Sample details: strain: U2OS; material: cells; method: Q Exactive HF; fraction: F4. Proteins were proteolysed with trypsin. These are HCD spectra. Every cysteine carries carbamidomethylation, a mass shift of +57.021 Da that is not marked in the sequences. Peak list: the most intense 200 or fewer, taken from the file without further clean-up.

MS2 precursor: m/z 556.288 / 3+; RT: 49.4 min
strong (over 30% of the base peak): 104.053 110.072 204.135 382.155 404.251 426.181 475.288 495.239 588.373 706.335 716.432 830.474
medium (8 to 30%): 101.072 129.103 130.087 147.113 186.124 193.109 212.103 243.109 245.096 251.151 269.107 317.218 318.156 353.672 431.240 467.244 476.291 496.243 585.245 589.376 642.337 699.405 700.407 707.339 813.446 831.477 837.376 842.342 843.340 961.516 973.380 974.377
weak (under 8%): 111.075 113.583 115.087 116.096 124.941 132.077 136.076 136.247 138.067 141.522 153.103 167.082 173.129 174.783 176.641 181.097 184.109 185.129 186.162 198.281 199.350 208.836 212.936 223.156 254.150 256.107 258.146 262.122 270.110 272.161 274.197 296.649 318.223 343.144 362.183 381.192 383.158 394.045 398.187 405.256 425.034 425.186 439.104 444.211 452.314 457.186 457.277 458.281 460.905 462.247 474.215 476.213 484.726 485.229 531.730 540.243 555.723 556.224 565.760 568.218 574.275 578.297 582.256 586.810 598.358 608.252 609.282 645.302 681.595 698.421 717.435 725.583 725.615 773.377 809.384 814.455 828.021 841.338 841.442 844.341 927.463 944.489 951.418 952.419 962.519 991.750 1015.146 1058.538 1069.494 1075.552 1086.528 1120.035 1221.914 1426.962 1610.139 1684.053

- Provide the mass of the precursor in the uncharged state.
  1665.842 Da, from (m/z − 1.00728) × 3.

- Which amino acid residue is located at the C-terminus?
  Lysine, symbol K.

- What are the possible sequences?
  PM[+15.9949]HLPNMNQLASLGK 99%

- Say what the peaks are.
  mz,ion
101.072,imm(Q)
104.053,imm(M)
110.072,imm(H)
111.075,imm(H) 13C
129.103,y(1)-H2O
130.087,y(1)-NH3
147.113,y(1)
181.097,b(2)-CH4SO
184.109,int(PN-CO)
185.129,int(LA)
186.124,y(2)-H2O
204.135,y(2)
212.103,int(PN)
223.156,int(HL-CO)
243.109,int(NQ)
245.096,b(2)
251.151,int(HL)
254.150,int(LAS-H2O)
258.146,int(SLG)
272.161,int(LAS)
296.649,b(5)²⁺
317.218,y(3)
318.156,b(3)-CH4SO
318.223,y(3) 13C
343.144,int(PNM)
353.672,b(6)²⁺
382.155,b(3)
383.158,b(3) 13C
398.187,int(M[+15.9949]HL)
404.251,y(4)
405.256,y(4) 13C
431.240,b(4)-CH4SO
457.186,int(PNMN)
457.277,y(5)-H2O
462.247,int(HLPN)
467.244,a(4)
475.288,y(5)
476.213,b(8)²⁺
476.291,y(5) 13C
495.239,b(4)
496.243,b(4) 13C
531.730,b(9)-NH3²⁺
540.243,b(9)²⁺
578.297,y(11)-NH3²⁺
585.245,int(PNMNQ)
586.810,y(11)²⁺
588.373,y(6)
589.376,y(6) 13C
642.337,b(6)-CH4SO
698.421,y(7)-H2O
699.405,y(7)-NH3
700.407,y(7)-NH3 13C
706.335,b(6)
707.339,b(6) 13C
716.432,y(7)
717.435,y(7) 13C
773.377,b(7)-CH4SO
809.384,a(7)
813.446,y(8)-NH3
814.455,y(8)-NH3 13C
830.474,y(8)
831.477,y(8) 13C
837.376,b(7)
944.489,y(9)-NH3
951.418,b(8)
952.419,b(8) 13C
961.516,y(9)
962.519,y(9) 13C
1058.538,y(10)-NH3
1075.552,y(10)

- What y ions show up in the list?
  y1, y2, y3, y4, y5, y6, y7, y8, y9, y10 and y11.

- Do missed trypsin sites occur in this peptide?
  None present.

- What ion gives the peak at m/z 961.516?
  m/z 961.516 represents y(9), namely the last 9 residues (MNQLASLGK), charge 1+.

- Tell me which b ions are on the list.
  b2, b3, b4, b5, b6, b7, b8 and b9.